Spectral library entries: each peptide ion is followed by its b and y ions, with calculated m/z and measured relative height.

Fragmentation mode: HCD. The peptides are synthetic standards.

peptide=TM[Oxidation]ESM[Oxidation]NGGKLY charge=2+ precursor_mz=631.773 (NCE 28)
182.081	26	y1
249.090	80	b2
295.165	47	y2
378.133	29	b3
423.260	10	y3
443.210	2	y8++
465.165	11	b4
480.282	11	y4
484.694	21	b9++
507.732	2	y9++
537.303	20	y5
541.236	69	b10++
581.249	18	y10++
612.200	6	b5
651.346	21	y6
726.243	9	b6
783.265	7	b7
798.381	16	y7
840.286	16	b8
885.413	49	y8
968.381	21	b9
1014.456	100	y9
1081.465	8	b10
1161.491	5	y10

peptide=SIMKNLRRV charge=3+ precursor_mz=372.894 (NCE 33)
201.123	4	b2
274.187	2	y2
329.211	2	y5++
393.259	16	y6++
458.779	100	y7++
515.321	8	y8++
657.415	1	y5

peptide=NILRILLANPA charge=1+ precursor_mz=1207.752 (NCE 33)
187.108	15	y2
228.134	81	b2
341.218	35	b3
497.319	67	b4
723.488	39	b6
836.572	32	b7
907.609	49	b8
1021.652	100	b9

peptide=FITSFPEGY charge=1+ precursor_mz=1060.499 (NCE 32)
182.081	9	y1
239.103	4	y2
261.160	34	b2
362.207	11	b3
368.145	9	y3
449.239	3	b4
465.198	100	y4
596.308	2	b5
612.266	14	y5

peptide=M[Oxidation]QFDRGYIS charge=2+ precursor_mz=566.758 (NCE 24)
106.050	9	y1
219.134	21	y2
276.101	19	b2
376.163	3	b6++
423.170	5	b3
457.695	73	b7++
514.237	60	b8++
595.320	2	y5
694.298	4	b5
710.347	13	y6
751.319	6	b6
857.415	48	y7
914.383	100	b7
985.474	8	y8
1027.467	12	b8

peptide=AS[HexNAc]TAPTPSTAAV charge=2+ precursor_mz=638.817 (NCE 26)
118.086	3	y1
189.123	11	y2
545.293	100	y6
743.393	59	y8
814.430	19	y9
915.478	9	y10

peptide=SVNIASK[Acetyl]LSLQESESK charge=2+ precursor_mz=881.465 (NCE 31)
147.113	6	y1
187.108	33	b2
234.145	19	y2
301.151	100	b3
363.187	7	y3
414.235	25	b4
450.219	28	y4
485.272	12	b5
572.304	2	b6
579.262	24	y5
707.321	25	y6
742.409	8	b7
820.405	21	y7
907.437	81	y8
1020.521	58	y9
1190.626	30	y10
1277.658	82	y11
1348.695	88	y12
1461.780	11	y13
1575.822	3	y14

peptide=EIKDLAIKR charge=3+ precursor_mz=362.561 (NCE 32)
152.111	1	y2++
175.119	90	y1
208.653	10	y3++
244.171	13	y4++
300.713	16	y5++
303.214	100	y2
358.227	8	y6++
416.298	96	y3
422.274	18	y7++
486.256	4	b4
487.335	67	y4
599.340	3	b5
600.419	22	y5
715.446	33	y6
843.541	1	y7

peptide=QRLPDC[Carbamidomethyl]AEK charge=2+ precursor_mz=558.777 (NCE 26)
147.113	55	y1
276.155	20	y2
285.167	15	b2
347.193	10	y3
385.684	10	b6++
398.251	15	b3
421.203	15	b7++
485.724	15	b8++
507.223	95	y4
610.331	100	b5
719.303	20	y6
770.361	10	b6
832.387	20	y7
841.398	45	b7
970.441	90	b8

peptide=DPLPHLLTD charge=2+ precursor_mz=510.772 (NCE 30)
134.045	35	y1
213.087	70	b2
235.092	98	y2
280.645	4	b5++
326.171	31	b3
337.187	15	b6++
393.729	10	b7++
404.732	2	y7++
423.224	3	b4
444.253	15	b8++
453.258	20	y8++
560.283	15	b5
598.320	16	y5
673.367	35	b6
695.372	100	y6
786.451	35	b7
808.456	24	y7
887.499	7	b8
905.509	3	y8

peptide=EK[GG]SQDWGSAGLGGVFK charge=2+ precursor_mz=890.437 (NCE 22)
147.113	17	y1
294.181	34	y2
372.188	61	b2
450.271	11	y4
459.220	26	b3
507.293	49	y5
587.278	8	b4
677.398	45	y7
702.305	31	b5
748.435	30	y8
817.384	17	b15++
825.915	27	y15++
835.467	22	y9
888.385	35	b6
892.489	100	y10
1032.438	15	b8
1078.568	73	y11
1103.475	12	b9
1193.595	49	y12
1273.581	21	b11
1321.654	16	y13
1408.686	95	y14

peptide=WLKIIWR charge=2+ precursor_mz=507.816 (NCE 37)
175.119	33	y1
300.171	12	b2
358.234	6	y5++
361.198	14	y2
474.282	33	y3
587.366	78	y4
715.461	100	y5
828.545	42	y6